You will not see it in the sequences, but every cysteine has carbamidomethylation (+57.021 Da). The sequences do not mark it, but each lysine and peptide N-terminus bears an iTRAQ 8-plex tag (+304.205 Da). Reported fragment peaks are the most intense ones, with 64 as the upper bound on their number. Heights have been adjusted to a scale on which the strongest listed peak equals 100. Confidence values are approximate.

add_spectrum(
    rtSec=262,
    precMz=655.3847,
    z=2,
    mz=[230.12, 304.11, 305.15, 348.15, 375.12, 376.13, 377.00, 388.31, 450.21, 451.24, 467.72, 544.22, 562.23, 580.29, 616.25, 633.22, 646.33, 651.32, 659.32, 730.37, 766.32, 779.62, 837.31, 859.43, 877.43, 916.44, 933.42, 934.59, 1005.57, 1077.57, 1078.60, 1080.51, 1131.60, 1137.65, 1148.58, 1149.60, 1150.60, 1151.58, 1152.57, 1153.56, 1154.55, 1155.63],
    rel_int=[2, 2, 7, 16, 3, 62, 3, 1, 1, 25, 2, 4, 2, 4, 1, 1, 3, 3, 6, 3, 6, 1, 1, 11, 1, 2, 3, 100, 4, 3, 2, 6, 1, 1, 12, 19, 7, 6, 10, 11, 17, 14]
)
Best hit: APADAEK
Posterior probability: 99%
Modifications: only the fixed ones; Molecular formula: C43[13C]14H96N14[15N]2O18; Theoretical neutral mass: 1308.7499 Da; Share of listed intensity explained: 64%; Protein's organism: Saccharomyces cerevisiae
Fragment ions:
| m/z | ion |
|---|---|
| 934.59 | y6+ |
| 376.13 | b1+ |
| 451.24 | y1+ |
| 348.15 | a1+ |
| 859.43 | b6+ |
| 659.32 | b4+ |
| 766.32 | y4+ |
| 544.22 | b3+ |
| 580.29 | y2+ |
| 651.32 | y3+ |
| 730.37 | b5+ |
| 377.00 | b1+ M+1 |
| 646.33 | parent-H2O++ |
| 467.72 | y6++ |
| 916.44 | y6-H2O+ |
| 562.23 | y2-H2O+ |

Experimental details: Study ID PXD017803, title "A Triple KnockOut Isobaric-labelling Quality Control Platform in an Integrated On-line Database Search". Taxonomy: Saccharomyces cerevisiae. The sample was digested using trypsin. The method of fragmentation was CID. The fragment scans are low resolution (about ±0.5 m/z).